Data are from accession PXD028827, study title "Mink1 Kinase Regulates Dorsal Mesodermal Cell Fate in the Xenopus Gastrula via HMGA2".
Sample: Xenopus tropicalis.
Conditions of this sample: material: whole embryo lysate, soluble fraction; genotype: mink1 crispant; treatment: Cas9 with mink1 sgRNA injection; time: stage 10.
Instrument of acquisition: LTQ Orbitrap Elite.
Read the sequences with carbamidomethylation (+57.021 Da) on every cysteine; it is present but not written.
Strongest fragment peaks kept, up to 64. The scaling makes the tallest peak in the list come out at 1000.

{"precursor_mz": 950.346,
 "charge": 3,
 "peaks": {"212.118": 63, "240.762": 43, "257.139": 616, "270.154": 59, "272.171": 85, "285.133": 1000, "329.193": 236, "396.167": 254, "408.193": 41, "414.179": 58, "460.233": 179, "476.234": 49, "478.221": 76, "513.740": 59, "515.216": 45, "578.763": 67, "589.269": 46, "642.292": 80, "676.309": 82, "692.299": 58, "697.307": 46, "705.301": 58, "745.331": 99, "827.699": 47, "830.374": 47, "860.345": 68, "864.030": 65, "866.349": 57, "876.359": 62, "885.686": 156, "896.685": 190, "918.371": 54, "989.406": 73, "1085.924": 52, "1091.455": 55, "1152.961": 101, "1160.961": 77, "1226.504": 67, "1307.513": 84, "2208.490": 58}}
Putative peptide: HFESTGRAS[Phospho]AEGASM[Oxidation]M[Oxidation]EDS[Phospho]SEMGPR
Probability correct: 40%
Close rivals: HFES[Phospho]TGRASAEGASM[Oxidation]M[Oxidation]EDS[Phospho]SEMGPR 40%
The site of the modification is ambiguous.
Measured neutral mass: 2848.016 Da
What each peak is (best match):
- y2, 272.171
- y3, 329.193
- y4, 460.233
- y5, 589.269
- y6, 676.309
- b2, 285.133
- b3, 414.179
- b7 2+, 408.193
- y7-H3PO4, 745.331
- y9-H3PO4, 989.406
- b3-H2O, 396.167
- b9-H3PO4 2+, 478.221
- b10-H3PO4 2+, 513.740
- b13-H3PO4 2+, 642.292
- a2, 257.139